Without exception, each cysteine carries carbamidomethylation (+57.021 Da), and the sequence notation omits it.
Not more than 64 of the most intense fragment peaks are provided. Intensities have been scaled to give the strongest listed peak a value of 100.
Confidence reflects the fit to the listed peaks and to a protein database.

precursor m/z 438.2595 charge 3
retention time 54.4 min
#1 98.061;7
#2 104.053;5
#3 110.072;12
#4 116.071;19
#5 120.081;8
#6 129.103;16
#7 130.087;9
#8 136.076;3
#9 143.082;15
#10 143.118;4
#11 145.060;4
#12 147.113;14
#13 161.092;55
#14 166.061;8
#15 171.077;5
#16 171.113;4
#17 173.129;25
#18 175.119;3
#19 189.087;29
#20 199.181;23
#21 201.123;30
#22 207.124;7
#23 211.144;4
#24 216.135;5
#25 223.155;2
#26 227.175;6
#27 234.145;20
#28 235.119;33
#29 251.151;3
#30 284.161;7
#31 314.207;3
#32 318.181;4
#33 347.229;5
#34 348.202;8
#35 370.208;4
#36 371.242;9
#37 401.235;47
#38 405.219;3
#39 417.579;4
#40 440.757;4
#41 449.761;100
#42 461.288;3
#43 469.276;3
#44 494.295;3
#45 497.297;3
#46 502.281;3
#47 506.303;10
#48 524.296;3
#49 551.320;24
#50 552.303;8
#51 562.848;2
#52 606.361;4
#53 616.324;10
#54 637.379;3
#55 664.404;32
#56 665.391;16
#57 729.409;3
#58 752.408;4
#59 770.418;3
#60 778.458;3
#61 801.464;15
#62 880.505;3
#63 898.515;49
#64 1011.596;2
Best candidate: TSLLPHIGFLSK
How sure: confident, 99%
Also possible: none
Share of listed intensity explained: 82%
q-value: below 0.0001
Order not shown by the fragments: none
Fragment annotation:
147.113 y1
234.145 y2
347.229 y3
494.295 y4
551.320 y5
664.404 y6
801.464 y7
401.235 y7^2+
898.515 y8
449.761 y8^2+
1011.596 y9
506.303 y9^2+
562.848 y10^2+
606.361 y11^2+
189.087 b2
129.103 y1-H2O
130.087 y1-NH3
216.135 y2-H2O
880.505 y8-H2O
440.757 y8-H2O^2+
497.297 y9-H2O^2+
171.077 b2-H2O
284.161 b3-H2O
161.092 a2
143.118 int(IG-CO)
171.113 int(IG)
173.129 int(SL-CO)
199.181 int(LL-CO)
201.123 int(SL)
207.124 int(PH-CO)
211.144 int(LP)
223.155 int(HI-CO)
227.175 int(LL)
235.119 int(PH)
251.151 int(HI)
314.207 int(SLL)
318.181 int(IGF)
348.202 int(LPH)
405.219 int(PHIG)
461.288 int(LLPH)
110.072 immonium H
120.081 immonium F

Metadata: The material is from Photorhabdus laumondii. The protease used was trypsin. MS/MS acquired on Q Exactive.